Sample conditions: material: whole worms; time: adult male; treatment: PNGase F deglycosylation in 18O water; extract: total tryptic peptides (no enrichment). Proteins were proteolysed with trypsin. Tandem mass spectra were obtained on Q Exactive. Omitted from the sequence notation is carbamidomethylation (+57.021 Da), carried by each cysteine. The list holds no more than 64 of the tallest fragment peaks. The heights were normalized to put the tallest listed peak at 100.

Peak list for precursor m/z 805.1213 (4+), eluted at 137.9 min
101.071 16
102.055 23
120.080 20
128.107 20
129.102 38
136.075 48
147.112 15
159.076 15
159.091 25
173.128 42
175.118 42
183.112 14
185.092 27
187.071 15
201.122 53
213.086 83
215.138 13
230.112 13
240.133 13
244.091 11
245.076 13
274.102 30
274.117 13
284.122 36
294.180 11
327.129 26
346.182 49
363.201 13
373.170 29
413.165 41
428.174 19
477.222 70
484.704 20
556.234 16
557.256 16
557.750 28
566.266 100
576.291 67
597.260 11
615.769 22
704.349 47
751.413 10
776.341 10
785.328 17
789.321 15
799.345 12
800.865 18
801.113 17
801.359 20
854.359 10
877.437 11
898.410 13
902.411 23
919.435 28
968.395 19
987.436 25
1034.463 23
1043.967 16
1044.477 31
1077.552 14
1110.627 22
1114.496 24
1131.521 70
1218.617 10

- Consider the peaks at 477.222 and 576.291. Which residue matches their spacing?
  The spacing comes out at 99.069. That corresponds to valine (V), residue mass 99.068.

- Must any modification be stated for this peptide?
  No reportable modification.

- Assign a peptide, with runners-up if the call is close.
  VTGDPDAEITWTKEGEDELPDNTQVMGNR
Certainty: almost certain
Other candidates: none close

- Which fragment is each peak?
  566.266: y10++
213.086: int DP
1131.521: y10+
477.222: y4+
576.291: y5+
201.122: b2+
346.182: y3+
704.349: y6+
173.128: a2+
175.118: y1+
413.165: int PDAE
284.122: int PDA
1044.477: b19++ iso1
274.102: int TGD
373.170: b4+
557.750: y10-NH3++
919.435: y8+
185.092: int DP-CO
327.129: int PDN
159.091: immonium W
987.436: b18++
1114.496: y10-NH3+
102.055: immonium E
1034.463: y9+
428.174: int PDNT
800.865: b15++
785.328: b8+
101.071: immonium Q
556.234: int PDNTQ
1043.967: b19++
557.256: y10-H2O++
159.076: int TG
187.071: int DA
183.112: b2-H2O+
245.076: int ED
898.410: b9+
230.112: int TQ
240.133: b3-H2O+
215.138: int IT

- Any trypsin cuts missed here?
  The missed-cleavage count is 1, with no cut after K13.